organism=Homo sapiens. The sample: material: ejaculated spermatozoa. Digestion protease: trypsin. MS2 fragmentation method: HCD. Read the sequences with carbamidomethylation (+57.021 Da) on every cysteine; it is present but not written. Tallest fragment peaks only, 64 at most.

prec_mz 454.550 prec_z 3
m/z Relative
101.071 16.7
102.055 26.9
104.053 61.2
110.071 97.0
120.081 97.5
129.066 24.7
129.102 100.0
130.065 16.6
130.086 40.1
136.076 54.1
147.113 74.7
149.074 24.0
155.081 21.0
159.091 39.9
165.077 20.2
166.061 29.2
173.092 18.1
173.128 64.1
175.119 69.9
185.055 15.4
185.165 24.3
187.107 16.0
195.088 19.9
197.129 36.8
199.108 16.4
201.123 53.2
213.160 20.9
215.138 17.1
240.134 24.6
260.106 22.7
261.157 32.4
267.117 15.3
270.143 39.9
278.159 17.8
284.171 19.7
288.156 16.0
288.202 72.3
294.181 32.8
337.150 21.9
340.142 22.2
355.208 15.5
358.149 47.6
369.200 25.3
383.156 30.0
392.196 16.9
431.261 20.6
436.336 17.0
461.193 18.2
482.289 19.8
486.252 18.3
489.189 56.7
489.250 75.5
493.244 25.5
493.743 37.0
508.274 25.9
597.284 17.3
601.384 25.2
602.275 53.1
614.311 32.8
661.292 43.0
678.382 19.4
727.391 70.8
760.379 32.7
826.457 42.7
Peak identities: [(129.10, "y1-18"), (110.07, "imm H"), (489.25, "y5"), (147.11, "y1"), (104.05, "imm M"), (489.19, "b4"), (136.08, "imm Y"), (602.28, "b5"), (358.15, "b3"), (661.29, "y7"), (130.09, "y1-17"), (493.74, "y10-18(2+)"), (760.38, "y8"), (261.16, "y3"), (340.14, "b3-18"), (195.09, "b2"), (461.19, "a4"), (392.20, "y4"), (187.11, "y2-17")]
Interpretation: HGYMIVGDPMGGK
Probability correct: 99%
Theoretical neutral mass: 1360.6268 Da | Bonds covered: 9 of 12 | Protein match: Dynein axonemal heavy chain 3 (DNAH3, Q8TD57) | Location: 1704-1716 | Taxon: Homo sapiens | Residues whose order the peaks leave open: H1-G2, G7-D8